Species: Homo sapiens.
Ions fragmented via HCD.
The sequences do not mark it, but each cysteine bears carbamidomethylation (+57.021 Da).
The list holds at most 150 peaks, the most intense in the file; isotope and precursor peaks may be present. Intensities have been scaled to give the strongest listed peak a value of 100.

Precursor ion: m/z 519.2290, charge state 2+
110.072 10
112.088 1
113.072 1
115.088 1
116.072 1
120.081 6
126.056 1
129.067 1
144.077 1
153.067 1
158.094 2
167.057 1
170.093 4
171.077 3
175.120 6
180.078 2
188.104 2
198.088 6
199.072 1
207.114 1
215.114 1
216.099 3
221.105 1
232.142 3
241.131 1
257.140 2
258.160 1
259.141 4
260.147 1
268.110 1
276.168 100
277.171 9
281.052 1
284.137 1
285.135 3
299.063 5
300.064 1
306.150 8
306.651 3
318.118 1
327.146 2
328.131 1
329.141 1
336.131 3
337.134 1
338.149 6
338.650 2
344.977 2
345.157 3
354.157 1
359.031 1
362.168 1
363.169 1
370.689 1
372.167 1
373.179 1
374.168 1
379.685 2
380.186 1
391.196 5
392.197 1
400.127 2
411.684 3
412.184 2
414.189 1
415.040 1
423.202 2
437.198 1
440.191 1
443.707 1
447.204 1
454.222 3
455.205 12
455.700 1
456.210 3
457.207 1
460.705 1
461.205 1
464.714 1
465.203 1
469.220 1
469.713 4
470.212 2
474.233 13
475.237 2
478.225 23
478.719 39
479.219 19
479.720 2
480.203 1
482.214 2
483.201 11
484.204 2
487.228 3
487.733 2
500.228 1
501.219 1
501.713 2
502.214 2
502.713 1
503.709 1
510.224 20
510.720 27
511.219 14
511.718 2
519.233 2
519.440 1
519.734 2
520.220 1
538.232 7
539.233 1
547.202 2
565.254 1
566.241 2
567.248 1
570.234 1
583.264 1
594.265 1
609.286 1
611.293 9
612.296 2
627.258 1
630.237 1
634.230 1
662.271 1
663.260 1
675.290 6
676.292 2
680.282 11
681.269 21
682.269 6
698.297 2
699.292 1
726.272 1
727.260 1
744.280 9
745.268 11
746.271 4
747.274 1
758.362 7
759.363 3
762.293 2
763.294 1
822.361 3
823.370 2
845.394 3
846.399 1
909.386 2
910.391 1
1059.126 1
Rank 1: QSFHM(ox)DTR
Confidence: near certain, 99%
Runners-up: none found
Error: +3.7 ppm; From protein: Peptidoglycan recognition protein 3 (PGLYRP3, Q96LB9); Organism: Homo sapiens; Measured neutral mass: 1036.443 Da; Stretches of unproven order: none
Annotated peaks: 110.072 = imm(H), 112.088 = imm(R-17), 120.081 = imm(F), 158.094 = y1-17, 175.120 = y1, 188.104 = a2, 198.088 = b2-18, 199.072 = b2-17, 216.099 = b2, 257.140 = int. FH-28, 258.160 = y2-18, 259.141 = y2-17, 260.147 = y2-17+i, 276.168 = y2, 277.171 = y2+i, 285.135 = int. FH, 306.150 = y5-64^2, 306.651 = y5-64^2+i, 329.141 = y5-18^2, 338.149 = y5^2, 338.650 = y5^2+i, 345.157 = b3-18, 354.157 = int. SFH-18, 363.169 = b3, 372.167 = int. SFH, 374.168 = y3-17, 379.685 = y6-64^2, 380.186 = y6-64^2+i, 391.196 = y3, 392.197 = y3+i, 400.127 = int. HM(ox)D, 411.684 = y6^2, 412.184 = y6^2+i, 423.202 = y7-64^2, 455.205 = y7^2, 474.233 = y4-64, 475.237 = y4-64+i, 482.214 = b4-18, 483.201 = b4-17, 484.204 = b4-17+i, 487.228 = parent-64^2, 487.733 = parent-64^2+i, 500.228 = b4, 510.224 = parent-18^2, 510.720 = parent-17^2, 511.219 = parent-17^2+i, 511.718 = parent-17^2+2i, 519.233 = parent^2, 519.734 = parent^2+i, 520.220 = y4-18, 538.232 = y4, 539.233 = y4+i, 547.202 = int. FHM(ox)D, 583.264 = b5-64, 611.293 = y5-64, 612.296 = y5-64+i, 630.237 = b5-17, 675.290 = y5, 676.292 = y5+i, 698.297 = b6-64, 744.280 = b6-18, 745.268 = b6-17, 746.271 = b6-17+i, 747.274 = b6-17+2i, 758.362 = y6-64, 759.363 = y6-64+i, 762.293 = b6, 763.294 = b6+i, 822.361 = y6, 823.370 = y6+i, 845.394 = y7-64, 846.399 = y7-64+i, 909.386 = y7, 910.391 = y7+i